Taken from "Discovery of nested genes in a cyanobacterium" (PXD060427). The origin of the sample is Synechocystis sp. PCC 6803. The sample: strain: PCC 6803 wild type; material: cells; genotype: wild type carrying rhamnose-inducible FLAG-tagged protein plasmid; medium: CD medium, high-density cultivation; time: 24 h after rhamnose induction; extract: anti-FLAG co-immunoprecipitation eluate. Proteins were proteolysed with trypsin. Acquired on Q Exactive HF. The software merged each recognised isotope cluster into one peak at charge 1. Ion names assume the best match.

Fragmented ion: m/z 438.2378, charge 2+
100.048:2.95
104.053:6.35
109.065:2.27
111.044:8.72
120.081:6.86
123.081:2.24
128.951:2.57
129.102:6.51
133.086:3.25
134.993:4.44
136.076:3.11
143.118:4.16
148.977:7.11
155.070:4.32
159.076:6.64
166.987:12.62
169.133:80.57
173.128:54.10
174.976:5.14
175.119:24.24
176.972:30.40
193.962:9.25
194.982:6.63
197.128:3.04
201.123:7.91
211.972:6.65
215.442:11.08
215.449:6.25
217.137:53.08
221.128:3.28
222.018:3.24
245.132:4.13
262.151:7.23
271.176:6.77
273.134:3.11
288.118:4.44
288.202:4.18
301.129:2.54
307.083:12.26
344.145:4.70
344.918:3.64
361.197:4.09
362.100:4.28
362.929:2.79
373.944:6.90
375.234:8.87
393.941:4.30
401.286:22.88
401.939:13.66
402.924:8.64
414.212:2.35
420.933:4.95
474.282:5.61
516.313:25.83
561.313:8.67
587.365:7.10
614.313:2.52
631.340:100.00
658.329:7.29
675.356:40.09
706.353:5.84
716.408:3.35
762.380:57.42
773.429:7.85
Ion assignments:
  175.12 y1 +R
  288.20 y2 +I
  401.29 y3 +I
  516.31 y4 +D
  631.34 y5 +D
  762.38 y6 +M
  245.13 b2 +LM
  271.18 y2-NH3
  614.31 y5-NH3
  217.14 a2
  344.15 internal DDI
  362.10 internal MDD
  104.05 Imm-M
Putative peptide: LMDDIIR - secure
Mods: none
Formula: C37H66N10O12S
Explained intensity: 40%
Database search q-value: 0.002
Order not shown by the fragments: none